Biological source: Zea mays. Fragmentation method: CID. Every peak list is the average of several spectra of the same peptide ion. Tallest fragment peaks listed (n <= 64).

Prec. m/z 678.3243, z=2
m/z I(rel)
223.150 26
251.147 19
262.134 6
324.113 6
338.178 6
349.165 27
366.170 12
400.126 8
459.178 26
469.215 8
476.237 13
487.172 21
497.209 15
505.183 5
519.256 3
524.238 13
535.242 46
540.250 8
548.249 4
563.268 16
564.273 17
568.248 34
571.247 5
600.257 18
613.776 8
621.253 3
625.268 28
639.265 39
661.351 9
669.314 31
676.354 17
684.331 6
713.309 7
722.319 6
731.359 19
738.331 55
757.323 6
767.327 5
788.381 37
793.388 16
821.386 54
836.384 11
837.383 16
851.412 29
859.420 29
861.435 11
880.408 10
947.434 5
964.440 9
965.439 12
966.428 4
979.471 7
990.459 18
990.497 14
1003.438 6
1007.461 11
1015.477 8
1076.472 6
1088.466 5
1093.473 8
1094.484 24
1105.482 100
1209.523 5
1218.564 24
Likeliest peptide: HIDMAGPVWSDK
Estimated probability: 0.99
Chemical formula: C60H90N16O18S
Intensity explained: 58%
Residues whose order the peaks leave open: none
Fragment ions:
- 1105.482: y10+
- 821.386: b8+
- 535.242: y4+
- 788.381: y7+
- 568.248: b5+
- 669.314: p-H2O++
- 859.420: y8+
- 625.268: b6+
- 349.165: y3+
- 223.150: a2+
- 1218.564: y11+
- 1094.484: b10+
- 731.359: y6+
- 251.147: b2+
- 990.459: y9+
- 793.388: a8+
- 497.209: b4+
- 366.170: b3+
- 1007.461: b9+
- 469.215: a4+
- 540.250: a5+
- 979.471: a9+
- 262.134: y2+
- 338.178: a3+
- 1076.472: b10-H2O+
- 722.319: b7+
- 1088.466: y10-NH3+
- 1209.523: b11+